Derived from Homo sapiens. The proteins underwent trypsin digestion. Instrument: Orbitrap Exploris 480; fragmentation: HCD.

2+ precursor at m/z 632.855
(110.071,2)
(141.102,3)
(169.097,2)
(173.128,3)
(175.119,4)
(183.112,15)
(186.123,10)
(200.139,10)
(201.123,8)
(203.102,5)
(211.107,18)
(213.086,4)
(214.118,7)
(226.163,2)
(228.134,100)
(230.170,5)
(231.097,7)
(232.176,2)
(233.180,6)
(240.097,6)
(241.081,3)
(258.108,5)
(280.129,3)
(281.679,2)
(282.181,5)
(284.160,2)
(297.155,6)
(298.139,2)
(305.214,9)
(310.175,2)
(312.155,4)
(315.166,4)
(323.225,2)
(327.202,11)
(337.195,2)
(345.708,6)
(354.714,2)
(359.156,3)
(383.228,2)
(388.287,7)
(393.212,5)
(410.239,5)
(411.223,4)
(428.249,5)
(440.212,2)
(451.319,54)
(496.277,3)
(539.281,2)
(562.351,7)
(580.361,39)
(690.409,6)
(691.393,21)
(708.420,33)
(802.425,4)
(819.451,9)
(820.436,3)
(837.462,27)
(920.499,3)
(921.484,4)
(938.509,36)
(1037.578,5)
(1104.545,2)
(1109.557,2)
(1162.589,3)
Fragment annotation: y1 at 451.319, y2 at 580.361, y3 at 708.420, y4 at 837.462, y5 at 938.509, y6 at 1037.578, b2 at 228.134, b3 at 327.202, b4 at 428.249, y2-H2O at 562.351, y3-H2O at 690.409, y3-NH3 at 691.393, y4-H2O at 819.451, y4-NH3 at 820.436, y5-H2O at 920.499, y5-NH3 at 921.484, b2-NH3 at 211.107, b3-NH3 at 310.175, b4-H2O at 410.239, b4-NH3 at 411.223, b5-H2O at 539.281, a2 at 200.139, VT-CO internal at 173.128, VT-H2O internal at 183.112, NV-CO internal at 186.123, VT internal at 201.123, TE-CO internal at 203.102, TE-H2O internal at 213.086, NV internal at 214.118, TE internal at 231.097, EQ-H2O internal at 240.097, EQ internal at 258.108, NVT-H2O internal at 297.155, NVT internal at 315.166, TEQ internal at 359.156, whole tag at 305.214
ID: LNVTEQEK[TMTpro], 99%
Molecular formula: C48[13C]7H94N12[15N]2O19 | Calculated mass: 1263.6995 Da | Intensity explained: 85% | Bonds covered: 6 of 7 | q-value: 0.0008 | Order not shown by the fragments: L1-N2